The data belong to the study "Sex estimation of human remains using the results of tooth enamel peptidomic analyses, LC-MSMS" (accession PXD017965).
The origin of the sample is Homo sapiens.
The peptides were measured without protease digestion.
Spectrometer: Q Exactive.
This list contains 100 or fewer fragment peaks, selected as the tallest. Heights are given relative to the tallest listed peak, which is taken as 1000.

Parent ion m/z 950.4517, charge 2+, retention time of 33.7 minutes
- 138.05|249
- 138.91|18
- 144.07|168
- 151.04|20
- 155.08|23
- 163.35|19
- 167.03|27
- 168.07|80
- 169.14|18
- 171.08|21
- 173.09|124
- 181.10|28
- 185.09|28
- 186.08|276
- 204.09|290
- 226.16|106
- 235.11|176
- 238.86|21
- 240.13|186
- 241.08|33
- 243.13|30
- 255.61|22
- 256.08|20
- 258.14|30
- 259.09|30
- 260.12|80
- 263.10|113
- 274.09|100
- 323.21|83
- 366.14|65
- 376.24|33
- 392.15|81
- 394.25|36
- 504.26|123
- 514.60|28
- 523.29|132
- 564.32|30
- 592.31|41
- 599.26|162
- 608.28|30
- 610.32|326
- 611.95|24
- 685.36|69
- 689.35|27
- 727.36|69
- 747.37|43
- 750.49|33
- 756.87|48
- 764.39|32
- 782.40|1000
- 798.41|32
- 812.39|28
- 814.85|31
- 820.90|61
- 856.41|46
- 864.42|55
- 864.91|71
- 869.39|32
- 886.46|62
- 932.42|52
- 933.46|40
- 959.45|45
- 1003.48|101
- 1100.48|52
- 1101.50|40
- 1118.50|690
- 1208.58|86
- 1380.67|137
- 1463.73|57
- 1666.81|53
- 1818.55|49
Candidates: {"DFEKPKEEDPPKAESPG": "99%"}
Modifications: none; Elemental formula: C83H126N20O31; Monoisotopic mass: 1898.8898 Da; Explained intensity: 61%; Bonds covered: 8 of 16; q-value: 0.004; From protein: Enamelin (ENAM, Q9NRM1); Residues: 223-239; Organism: Homo sapiens; Neutral mass: 1898.889 Da; Residues whose order the peaks leave open: D1-F2, P5-E8, P11-E14, P16-G17
Assigned peaks: y2 +PG = 173.09 | y3 +S = 260.12 | y7 = 685.36 | y8 +P = 782.40 | y13 = 1380.67 | b2 +DF = 263.10 | b3 +E = 392.15 | b8 = 1003.48 | b9 +D = 1118.50 | b10²⁺ +P = 608.28 | b14²⁺ = 820.90 | b15²⁺ +S = 864.42 | y2-H2O = 155.08 | y8-H2O = 764.39 | b7-H2O = 856.41 | b9-H2O = 1100.48 | b10-H2O²⁺ = 599.26 | b13-H2O²⁺ = 747.37 | b14-NH3²⁺ = 812.39 | a2 = 235.11 | internal SP = 185.09 | internal KP = 226.16 | internal EK-H2O = 240.13 | internal EE-H2O = 241.08 | internal EK = 258.14 | internal EE = 259.09 | internal PPK = 323.21 | internal PPKA = 394.25 | internal PPKAE = 523.29 | internal PPKAES = 610.32